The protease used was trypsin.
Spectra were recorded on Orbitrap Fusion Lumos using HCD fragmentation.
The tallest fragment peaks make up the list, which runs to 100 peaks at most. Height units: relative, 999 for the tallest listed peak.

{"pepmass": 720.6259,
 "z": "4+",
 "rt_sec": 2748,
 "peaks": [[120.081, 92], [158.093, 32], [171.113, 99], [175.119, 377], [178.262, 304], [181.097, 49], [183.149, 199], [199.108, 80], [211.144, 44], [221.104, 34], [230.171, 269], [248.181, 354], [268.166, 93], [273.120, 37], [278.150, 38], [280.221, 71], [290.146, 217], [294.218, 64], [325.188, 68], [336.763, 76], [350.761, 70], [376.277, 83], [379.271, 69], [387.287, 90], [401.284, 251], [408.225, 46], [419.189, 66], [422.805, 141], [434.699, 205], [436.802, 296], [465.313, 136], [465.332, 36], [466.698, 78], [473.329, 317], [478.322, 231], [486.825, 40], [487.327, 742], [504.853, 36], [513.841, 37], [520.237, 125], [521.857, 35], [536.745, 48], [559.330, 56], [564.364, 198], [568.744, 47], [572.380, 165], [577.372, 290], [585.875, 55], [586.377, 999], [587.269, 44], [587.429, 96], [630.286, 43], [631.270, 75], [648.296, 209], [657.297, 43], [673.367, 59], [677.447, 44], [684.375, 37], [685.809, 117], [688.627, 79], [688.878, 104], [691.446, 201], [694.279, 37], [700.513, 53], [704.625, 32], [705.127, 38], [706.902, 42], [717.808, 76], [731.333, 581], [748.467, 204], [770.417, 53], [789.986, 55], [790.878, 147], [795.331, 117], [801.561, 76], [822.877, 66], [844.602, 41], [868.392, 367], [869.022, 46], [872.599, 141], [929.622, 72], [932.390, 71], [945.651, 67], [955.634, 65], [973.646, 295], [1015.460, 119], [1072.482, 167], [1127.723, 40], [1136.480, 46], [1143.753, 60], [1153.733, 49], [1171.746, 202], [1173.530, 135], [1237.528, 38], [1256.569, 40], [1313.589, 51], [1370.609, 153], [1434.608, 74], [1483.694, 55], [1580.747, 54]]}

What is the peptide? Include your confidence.
[+229.1629]-K[+229.1629]LTATPTPLGGM[+15.9949]TGFHM[+15.9949]QTEDR
How sure: 0.99

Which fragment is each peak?
120.081 is imm F | 158.093 is y1-NH3 | 171.113 is LG internal | 175.119 is y1 | 181.097 is TP-H2O internal | 183.149 is PL-CO internal | 199.108 is TP internal | 211.144 is PL internal | 230.171 is whole tag | 268.166 is PLG internal | 273.120 is y2-NH3 | 290.146 is y2 | 294.218 is b1++ | 325.188 is PLGG internal | 350.761 is b2++ | 401.284 is b3++ | 419.189 is y3 | 434.699 is y7-CH4SO++ | 436.802 is b4++ | 466.698 is y7++ | 478.322 is b5-H2O++ | 487.327 is b5++ | 520.237 is y4 | 536.745 is y9-CH4SO++ | 568.744 is y9++ | 577.372 is b7-H2O++ | 586.377 is b7++ | 587.429 is b1 | 630.286 is y5-H2O | 631.270 is y5-NH3 | 648.296 is y5 | 691.446 is b9++ | 700.513 is b2 | 704.625 is prec-CH4SO++++ | 731.333 is y6-CH4SO | 748.467 is b11++ | 795.331 is y6 | 801.561 is b3 | 844.602 is a4 | 868.392 is y7-CH4SO | 872.599 is b4 | 932.390 is y7 | 945.651 is a5 | 955.634 is b5-H2O | 973.646 is b5 | 1015.460 is y8-CH4SO | 1072.482 is y9-CH4SO | 1136.480 is y9 | 1143.753 is a7 | 1153.733 is b7-H2O | 1171.746 is b7 | 1173.530 is y10-CH4SO | 1237.528 is y10 | 1434.608 is y13-CH4SO

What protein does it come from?
Splicing factor 3B subunit 1 (Sf3b1, A0A8C2MEL6), residues 431 to 452.

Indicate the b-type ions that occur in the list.
b1, b2, b3, b4, b5, b7, b9 and b11.

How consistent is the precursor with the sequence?
The error is +0.8 ppm relative to the theoretical m/z of 720.6254.

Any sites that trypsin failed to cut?
Uncut after K1; total 1.